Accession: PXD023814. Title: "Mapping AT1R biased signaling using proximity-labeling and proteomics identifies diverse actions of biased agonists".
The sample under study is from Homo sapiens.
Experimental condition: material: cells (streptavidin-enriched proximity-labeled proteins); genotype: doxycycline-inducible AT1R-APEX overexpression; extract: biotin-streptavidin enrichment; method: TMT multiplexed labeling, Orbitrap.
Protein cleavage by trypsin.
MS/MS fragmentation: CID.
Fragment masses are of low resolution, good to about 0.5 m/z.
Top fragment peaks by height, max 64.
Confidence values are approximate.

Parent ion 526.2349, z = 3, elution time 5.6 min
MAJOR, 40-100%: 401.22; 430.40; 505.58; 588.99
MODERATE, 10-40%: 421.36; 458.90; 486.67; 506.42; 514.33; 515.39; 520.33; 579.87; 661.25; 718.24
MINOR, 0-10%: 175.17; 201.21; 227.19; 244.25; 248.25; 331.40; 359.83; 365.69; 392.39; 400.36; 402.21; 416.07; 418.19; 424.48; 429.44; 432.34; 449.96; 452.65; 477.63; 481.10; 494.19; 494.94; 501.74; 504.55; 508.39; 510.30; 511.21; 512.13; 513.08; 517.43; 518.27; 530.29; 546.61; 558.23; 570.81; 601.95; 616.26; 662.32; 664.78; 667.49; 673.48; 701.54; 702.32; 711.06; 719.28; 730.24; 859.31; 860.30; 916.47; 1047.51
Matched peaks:
- 175.17: y1 +R
- 401.22: y3 +PE
- 530.29: y4 +E
- 661.25: y5 +M
- 718.24: y6 +G
- 359.83: y6++
- 452.65: y8++ +GE
- 481.10: y9++ +G
- 667.49: y13++
- 244.25: b2 +SR
- 616.26: b6
- 730.24: b8 +GG
- 365.69: b8++
- 859.31: b9 +E
- 430.40: b9++
- 916.47: b10 +G
- 458.90: b10++
- 1047.51: b11 +M
- 588.99: b12++ +E
- 421.36: b9-H2O++
- 515.39: b11-H2O++
- 579.87: b12-H2O++
- 520.33: precursor-H2O+++
- 402.21: y3 iso1
- 662.32: y5 iso1
- 719.28: y6 iso1
- 860.30: b9 iso1
Top hit: SRMGPSGGEGMEPER
How sure: 99%
Chemical formula: C61H101N21O24S2
Precursor error: +3.7 ppm
Intensity explained: 57%
Backbone bonds with an ion: 9 of 14
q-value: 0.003
Measured neutral mass: 1575.683 Da